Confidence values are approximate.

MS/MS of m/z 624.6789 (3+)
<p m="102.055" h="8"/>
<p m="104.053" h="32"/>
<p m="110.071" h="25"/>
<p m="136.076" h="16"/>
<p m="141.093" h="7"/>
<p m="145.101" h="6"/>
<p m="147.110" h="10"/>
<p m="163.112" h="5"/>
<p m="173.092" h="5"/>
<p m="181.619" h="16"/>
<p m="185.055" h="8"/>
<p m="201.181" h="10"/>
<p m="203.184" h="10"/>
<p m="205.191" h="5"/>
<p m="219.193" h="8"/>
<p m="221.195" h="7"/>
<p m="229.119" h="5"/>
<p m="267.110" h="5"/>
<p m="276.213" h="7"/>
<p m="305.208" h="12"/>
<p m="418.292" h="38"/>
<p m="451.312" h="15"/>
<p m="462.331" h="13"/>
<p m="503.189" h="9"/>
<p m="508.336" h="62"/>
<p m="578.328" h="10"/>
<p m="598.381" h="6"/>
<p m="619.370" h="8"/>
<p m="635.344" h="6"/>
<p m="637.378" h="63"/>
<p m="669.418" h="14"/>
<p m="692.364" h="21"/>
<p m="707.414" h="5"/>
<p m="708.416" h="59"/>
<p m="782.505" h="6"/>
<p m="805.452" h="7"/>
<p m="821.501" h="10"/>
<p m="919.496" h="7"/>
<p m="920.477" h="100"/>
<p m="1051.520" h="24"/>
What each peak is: y1 = 451.312; y2 = 637.378; y3 = 708.416; y4 = 821.501; b1 = 418.292; b2 = 578.328; b3 = 635.344; b4 = 692.364; b5 = 805.452; b6 = 920.477; b7 = 1051.520; y2-H2O = 619.370; internal LD = 229.119; immonium M = 104.053
Top candidate: (itraq8)-IC(cam)GGLDMLAE(cam)K(itraq8)
ID confidence: very likely, 90%
Could also be: nothing close
Molecular formula: C66[13C]14H138N20[15N]2O24S2
Error: +2.3 ppm
Intensity explained: 58%
Cleavages seen: 10 of 10

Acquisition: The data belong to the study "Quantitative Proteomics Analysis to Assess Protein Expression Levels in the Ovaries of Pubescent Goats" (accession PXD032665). The origin of the sample is Capra hircus. Sample conditions: strain: Anhui white goat; material: ovary; itraq mix: prepubertal and pubertal ovaries. The digest was prepared with trypsin. These spectra were measured on Q Exactive HF.